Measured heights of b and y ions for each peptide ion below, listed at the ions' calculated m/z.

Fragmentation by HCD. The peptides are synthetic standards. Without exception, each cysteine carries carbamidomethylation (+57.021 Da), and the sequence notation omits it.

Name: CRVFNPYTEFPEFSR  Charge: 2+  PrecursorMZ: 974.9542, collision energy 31
175.119/56 y1
262.151/8 y2
317.139/28 b2
409.219/65 y3
416.207/5 b3
563.276/7 b4
635.315/46 y5
677.319/56 b5
774.372/5 b6
782.383/100 y6
911.426/11 y7
937.435/16 b7
1012.473/24 y8
1038.483/7 b8
1167.525/72 b9
1272.589/99 y10
1314.594/44 b10
1386.632/31 y11
1533.701/13 y12
1540.689/20 b12
1632.769/16 y13

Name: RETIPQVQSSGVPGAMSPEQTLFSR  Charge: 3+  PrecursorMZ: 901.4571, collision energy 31
175.119/4 y1
262.151/5 y2
363.201/7 b6 2+
387.199/4 b3
409.219/6 y3
412.735/10 b7 2+
476.764/6 b8 2+
489.256/9 y8 2+
500.283/59 b4
520.280/13 b9 2+
522.303/4 y4
532.772/3 y9 2+
592.307/4 b11 2+
623.351/6 y5
641.841/2 b12 2+
710.848/65 y13 2+
725.394/24 b6
751.410/7 y6
754.397/4 b15 2+
760.382/3 y14 2+
824.462/25 b7
880.452/6 y7
952.521/14 b8
977.505/53 y8
1039.553/3 b9
1064.537/30 y9
1126.585/3 b10
1183.607/34 b11
1195.578/17 y10
1266.615/7 y11
1282.675/54 b12
1323.636/9 y12
1420.689/100 y13

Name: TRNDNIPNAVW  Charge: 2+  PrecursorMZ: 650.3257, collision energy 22
205.097/42 y1
258.156/1 b2
304.166/18 y2
375.203/1 y3
406.206/1 b7 2+
463.228/9 b8 2+
487.226/1 b4
489.246/1 y4
498.746/100 b9 2+
548.281/63 b10 2+
586.298/43 y5
601.269/3 b5
699.382/2 y6
714.353/69 b6
811.406/1 b7
925.449/6 b8
996.486/42 b9
1042.495/1 y9
1095.554/55 b10

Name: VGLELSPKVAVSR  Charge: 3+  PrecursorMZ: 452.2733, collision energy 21
157.097/6 b2
262.151/1 y2
270.181/2 b3
361.219/1 y3
378.740/3 y7 2+
399.224/1 b4
422.256/6 y8 2+
432.257/2 y4
462.282/1 b9 2+
478.798/9 y9 2+
512.308/1 b5
531.325/1 y5
543.319/20 y10 2+
599.861/32 y11 2+
628.372/100 y12 2+
659.420/1 y6
756.473/2 y7
824.488/1 b8
843.505/1 y8

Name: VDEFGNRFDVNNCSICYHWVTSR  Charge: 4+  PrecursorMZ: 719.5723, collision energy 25
175.119/7 y1
215.103/97 b2
344.145/49 b3
363.199/7 y3
393.206/6 y6 2+
462.267/10 y4
474.738/5 y7 2+
491.214/8 b4
540.741/16 b9 2+
554.753/17 y8 2+
566.249/11 y13 3+
590.275/11 b10 2+
611.295/10 y9 2+
647.297/5 b11 2+
648.346/19 y5
654.811/40 y10 2+
734.827/38 y11 2+
738.670/7 y17 3+
776.685/13 y18 3+
784.333/11 b13 2+
785.405/12 y6
791.848/37 y12 2+
795.692/77 y19 3+
844.715/97 y20 3+
848.870/36 y13 2+
887.729/100 y21 3+
898.404/18 y14 2+
926.071/97 y22 3+
948.469/9 y7
1080.474/14 b9
1179.543/8 b10

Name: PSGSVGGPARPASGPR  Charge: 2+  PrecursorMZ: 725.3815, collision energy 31
175.119/51 y1
185.092/31 b2
242.114/32 b3
272.172/15 y2
329.146/55 b4
329.193/20 y3
416.225/14 y4
428.214/31 b5
483.267/23 y10 2+
511.778/14 y11 2+
561.312/21 y12 2+
584.315/100 y6
633.339/20 y14 2+
639.310/15 b8
676.855/16 y15 2+
866.448/48 b10
1022.549/18 y11
1121.570/14 b13

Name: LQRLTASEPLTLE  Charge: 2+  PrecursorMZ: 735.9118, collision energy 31
148.060/11 y1
242.150/2 b2
261.145/29 y2
362.192/8 y3
385.730/1 b7 2+
398.251/3 b3
450.251/4 b8 2+
475.276/1 y4
498.777/21 b9 2+
511.335/3 b4
555.319/4 b10 2+
572.329/16 y5
605.843/11 b11 2+
612.383/6 b5
683.420/11 b6
770.452/10 b7
899.495/100 b8
996.547/3 b9
1109.631/26 b10
1210.679/19 b11
1229.674/2 y11
1323.763/1 b12

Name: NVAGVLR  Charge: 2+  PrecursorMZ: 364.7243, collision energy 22
175.119/2 y1
214.119/22 b2
258.169/1 y5 2+
285.156/4 b3
288.203/3 y2
307.703/1 y6 2+
342.177/1 b4
387.271/1 y3
444.293/20 y4
515.330/100 y5
614.398/2 y6

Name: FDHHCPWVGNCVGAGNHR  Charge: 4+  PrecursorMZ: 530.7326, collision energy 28
175.119/12 y1
242.125/1 y4 2+
263.103/1 b2
277.643/2 y5 2+
306.154/12 y6 2+
349.129/2 b5 2+
397.656/2 b6 2+
417.510/6 b10 3+
435.704/2 y8 2+
470.854/5 b11 3+
475.226/2 y13 3+
483.242/16 y4
490.695/13 b7 2+
492.725/3 y9 2+
521.236/28 y10 2+
537.220/3 b4
540.229/21 b8 2+
554.279/13 y5
568.740/11 b9 2+
570.770/15 y11 2+
611.301/100 y6
625.762/23 b10 2+
697.251/10 b5
705.777/25 b11 2+
710.369/8 y7
783.822/3 b13 2+
980.383/3 b7
1079.452/2 b8

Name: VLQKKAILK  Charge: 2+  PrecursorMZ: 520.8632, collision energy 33
147.113/100 y1
213.160/30 b2
260.197/42 y2
341.218/12 b3
373.281/7 y3
414.787/18 y7 2+
444.318/14 y4
471.329/70 y8 2+
572.413/23 y5
597.408/7 b5
668.445/23 b6
700.508/49 y6
781.529/33 b7
828.567/46 y7
894.614/14 b8
941.651/10 y8

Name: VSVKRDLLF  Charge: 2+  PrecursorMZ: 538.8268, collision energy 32
166.086/41 y1
187.108/37 b2
279.170/21 y2
285.690/1 b5 2+
286.176/1 b3
343.203/11 b6 2+
392.254/1 y3
396.242/7 y6 2+
399.745/28 b7 2+
414.271/1 b4
445.777/32 y7 2+
456.287/63 b8 2+
489.293/100 y8 2+
570.372/3 b5
663.382/17 y5
685.399/16 b6
791.477/44 y6
798.483/28 b7
890.546/34 y7
911.567/21 b8
977.578/32 y8

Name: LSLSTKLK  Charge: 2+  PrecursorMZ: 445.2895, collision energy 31
147.113/9 y1
201.123/49 b2
260.197/11 y2
288.689/1 y5 2+
314.207/1 b3
345.231/11 y6 2+
388.292/11 y3
388.747/10 y7 2+
401.239/1 b4
489.340/21 y4
576.372/89 y5
630.382/17 b6
689.456/73 y6
743.466/2 b7
776.488/100 y7